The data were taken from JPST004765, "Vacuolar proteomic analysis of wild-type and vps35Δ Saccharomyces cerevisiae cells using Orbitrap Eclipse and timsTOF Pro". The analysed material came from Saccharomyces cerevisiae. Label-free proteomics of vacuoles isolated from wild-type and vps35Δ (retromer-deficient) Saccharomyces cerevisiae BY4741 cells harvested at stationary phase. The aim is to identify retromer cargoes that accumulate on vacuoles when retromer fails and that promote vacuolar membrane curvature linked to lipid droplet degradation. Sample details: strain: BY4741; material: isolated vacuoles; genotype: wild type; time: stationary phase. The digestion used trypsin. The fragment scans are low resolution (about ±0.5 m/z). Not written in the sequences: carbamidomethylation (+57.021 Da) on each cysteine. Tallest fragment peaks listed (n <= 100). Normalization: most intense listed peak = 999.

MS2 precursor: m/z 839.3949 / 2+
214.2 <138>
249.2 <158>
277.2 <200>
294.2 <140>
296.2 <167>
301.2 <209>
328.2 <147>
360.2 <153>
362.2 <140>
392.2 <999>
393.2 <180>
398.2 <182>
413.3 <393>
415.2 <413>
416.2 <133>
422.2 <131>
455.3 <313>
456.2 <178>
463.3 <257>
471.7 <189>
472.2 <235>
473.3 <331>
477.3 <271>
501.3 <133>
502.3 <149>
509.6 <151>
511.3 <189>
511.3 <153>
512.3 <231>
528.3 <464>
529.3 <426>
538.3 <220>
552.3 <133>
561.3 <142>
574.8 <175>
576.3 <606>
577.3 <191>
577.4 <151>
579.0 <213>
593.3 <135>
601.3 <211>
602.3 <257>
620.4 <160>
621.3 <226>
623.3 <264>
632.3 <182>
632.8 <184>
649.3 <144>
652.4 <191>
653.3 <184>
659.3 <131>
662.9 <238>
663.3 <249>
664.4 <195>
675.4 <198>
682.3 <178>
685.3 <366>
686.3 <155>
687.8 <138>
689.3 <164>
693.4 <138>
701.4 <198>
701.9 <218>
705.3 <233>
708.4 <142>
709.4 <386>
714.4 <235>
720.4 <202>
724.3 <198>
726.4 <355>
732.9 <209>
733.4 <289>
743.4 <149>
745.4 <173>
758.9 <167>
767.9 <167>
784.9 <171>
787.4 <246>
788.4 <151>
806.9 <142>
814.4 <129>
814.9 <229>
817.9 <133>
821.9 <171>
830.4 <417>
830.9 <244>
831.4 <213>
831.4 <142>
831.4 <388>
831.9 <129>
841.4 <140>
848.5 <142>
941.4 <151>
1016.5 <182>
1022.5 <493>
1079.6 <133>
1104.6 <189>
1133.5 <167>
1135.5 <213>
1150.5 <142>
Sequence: LYDIASGQTQQIGM[+15.9949]H
Confidence in the match: 98%
Could also be: none
Mods: oxidation on M14
Mass error: -4.5 ppm
Explained intensity: 21%
From protein: mRNA export factor GLE2 (GLE2, P40066)
Residues: 106-120
Species: Saccharomyces cerevisiae
Annotated peaks:
249.2	a2
277.2	b2
360.2	y3
392.2	b3
393.2	b3 M+1
455.3	y4-H2O
473.3	y4
477.3	a4
576.3	b5
577.3	b5 M+1
601.3	y5
663.3	b6
701.4	y13²⁺
720.4	b7
848.5	b8
941.4	y8-NH3